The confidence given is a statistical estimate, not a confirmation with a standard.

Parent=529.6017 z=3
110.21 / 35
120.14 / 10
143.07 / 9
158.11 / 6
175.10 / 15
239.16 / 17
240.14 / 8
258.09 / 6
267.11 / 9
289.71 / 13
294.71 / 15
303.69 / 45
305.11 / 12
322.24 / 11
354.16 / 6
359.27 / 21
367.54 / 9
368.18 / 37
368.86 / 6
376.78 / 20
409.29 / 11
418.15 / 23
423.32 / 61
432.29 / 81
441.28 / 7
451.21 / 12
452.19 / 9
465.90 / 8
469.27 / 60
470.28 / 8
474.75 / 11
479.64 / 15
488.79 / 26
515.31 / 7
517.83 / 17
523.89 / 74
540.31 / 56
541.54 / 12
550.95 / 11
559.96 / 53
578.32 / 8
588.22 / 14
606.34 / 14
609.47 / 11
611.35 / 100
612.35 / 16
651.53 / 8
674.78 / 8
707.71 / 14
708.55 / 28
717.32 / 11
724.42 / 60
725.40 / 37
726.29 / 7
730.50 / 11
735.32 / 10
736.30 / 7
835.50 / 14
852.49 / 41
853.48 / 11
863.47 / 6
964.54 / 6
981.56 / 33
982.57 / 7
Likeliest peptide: HTMVHEQLAAFFR 99%
Modified residues: none | Precursor error: +0.6 ppm | Share of listed intensity explained: 75% | Bonds covered: 9 of 12
Peak assignments:
- imm H, 110.21
- imm F, 120.14
- y1-NH3, 158.11
- y1, 175.10
- b2, 239.16
- b5++, 303.69
- y2, 322.24
- b6-H2O++, 359.27
- b6++, 368.18
- b7-H2O++, 423.32
- b7++, 432.29
- a4, 441.28
- b4-H2O or y3-H2O, 451.21
- y3 or b4, 469.27
- b8++, 488.79
- b9-H2O++, 515.31
- parent-H2O+++, 523.89
- y4, 540.31
- b10-H2O++ or y9-H2O++, 550.95
- y9++ or b10++, 559.96
- a5, 578.32
- b5-H2O, 588.22
- b5, 606.34
- y10++, 609.47
- y5, 611.35
- y5 iso1, 612.35
- y11++, 674.78
- b6-H2O, 717.32
- y6, 724.42
- b6, 735.32
- y7-NH3, 835.50
- y7, 852.49
- y7 iso1, 853.48
- b7, 863.47
- y8-NH3, 964.54
- y8, 981.56
- y8 iso1, 982.57

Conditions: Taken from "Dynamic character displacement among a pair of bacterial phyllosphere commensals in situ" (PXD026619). The study covers Rhizobium sp. Leaf68 and Sphingomonas sp. Leaf257. Protein cleavage by trypsin. Run on Orbitrap Fusion, fragmented with HCD. Low-resolution MS/MS; allow 0.5 m/z on fragment masses.